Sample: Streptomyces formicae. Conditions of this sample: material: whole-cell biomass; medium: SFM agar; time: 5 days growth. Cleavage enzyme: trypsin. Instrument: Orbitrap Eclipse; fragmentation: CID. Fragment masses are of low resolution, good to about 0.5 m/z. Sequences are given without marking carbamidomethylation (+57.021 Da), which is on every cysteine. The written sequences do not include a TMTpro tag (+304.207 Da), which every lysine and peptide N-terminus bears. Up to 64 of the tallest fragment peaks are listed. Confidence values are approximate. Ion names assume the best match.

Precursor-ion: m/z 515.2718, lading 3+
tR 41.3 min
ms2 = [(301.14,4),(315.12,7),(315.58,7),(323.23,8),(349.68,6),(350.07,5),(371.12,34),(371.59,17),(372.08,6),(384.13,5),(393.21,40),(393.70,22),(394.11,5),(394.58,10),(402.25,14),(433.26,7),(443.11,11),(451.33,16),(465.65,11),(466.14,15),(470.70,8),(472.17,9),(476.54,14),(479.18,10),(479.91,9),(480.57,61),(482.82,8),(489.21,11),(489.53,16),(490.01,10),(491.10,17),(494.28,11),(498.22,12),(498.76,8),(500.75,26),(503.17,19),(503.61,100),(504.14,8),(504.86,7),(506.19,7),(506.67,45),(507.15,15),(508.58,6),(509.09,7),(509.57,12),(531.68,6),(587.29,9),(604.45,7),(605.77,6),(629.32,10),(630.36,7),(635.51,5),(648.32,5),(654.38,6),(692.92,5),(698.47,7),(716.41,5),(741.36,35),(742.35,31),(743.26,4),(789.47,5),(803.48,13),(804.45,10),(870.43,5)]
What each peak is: 393.21 is b6-H2O 2+, 741.36 is y7, 371.12 is y7 2+, 402.25 is b6 2+, 803.48 is b6, 509.57 is parent-H2O 3+, 629.32 is b4, 479.18 is b8 2+, 472.17 is y4-H2O, 587.29 is y5, 433.26 is b2, 698.47 is b5-H2O, 716.41 is b5
Top candidate: AGPVSSPGPEADR - 0.90
PTMs: only the fixed ones
Precursor mass error: -1.7 ppm
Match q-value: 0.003
Source protein: Phosphotransferase (Aminonucleoside antibiotic resistance) (KY5_7863, A0A291QMD2)
Protein positions: 50-62
Order not shown by the fragments: A1-G2, P3-V4, P7-G8, P9-R13